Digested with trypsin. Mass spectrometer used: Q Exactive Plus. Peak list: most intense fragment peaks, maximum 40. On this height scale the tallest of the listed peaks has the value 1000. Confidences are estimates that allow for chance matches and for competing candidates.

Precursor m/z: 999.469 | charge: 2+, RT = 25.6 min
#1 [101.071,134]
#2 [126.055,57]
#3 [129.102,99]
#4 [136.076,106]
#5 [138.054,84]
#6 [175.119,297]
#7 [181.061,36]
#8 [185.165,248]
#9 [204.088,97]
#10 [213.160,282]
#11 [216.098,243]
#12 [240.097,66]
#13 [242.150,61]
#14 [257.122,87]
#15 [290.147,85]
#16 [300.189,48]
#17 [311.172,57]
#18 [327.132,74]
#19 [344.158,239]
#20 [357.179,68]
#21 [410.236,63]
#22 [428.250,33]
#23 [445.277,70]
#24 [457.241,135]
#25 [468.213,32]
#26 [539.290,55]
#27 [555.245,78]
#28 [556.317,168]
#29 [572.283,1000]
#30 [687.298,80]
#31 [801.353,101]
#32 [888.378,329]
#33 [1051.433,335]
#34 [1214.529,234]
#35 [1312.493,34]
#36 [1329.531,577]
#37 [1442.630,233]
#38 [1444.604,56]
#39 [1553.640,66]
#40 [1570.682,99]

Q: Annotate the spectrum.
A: 175.12 -> y1, 290.15 -> y2, 572.28 -> y5, 687.30 -> y6, 801.35 -> y7, 888.38 -> y8, 1051.43 -> y9, 1214.53 -> y10, 1329.53 -> y11, 1442.63 -> y12, 1570.68 -> y13, 213.16 -> b2, 300.19 -> b3, 428.25 -> b4, 556.32 -> b5, 344.16 -> y3-NH3, 555.25 -> y5-NH3, 1312.49 -> y11-NH3, 1553.64 -> y13-NH3, 410.24 -> b4-H2O, 539.29 -> b5-NH3, 185.17 -> a2, 216.10 -> internal SQ, 242.15 -> internal QI, 327.13 -> internal NDP, 357.18 -> internal QID, 457.24 -> internal LSQQ, 101.07 -> immonium Q, 136.08 -> immonium Y

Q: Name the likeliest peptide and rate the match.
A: VLSQQIDYYSNDPNADR [0.99]

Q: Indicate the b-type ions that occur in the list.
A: b2, b3, b4 and b5.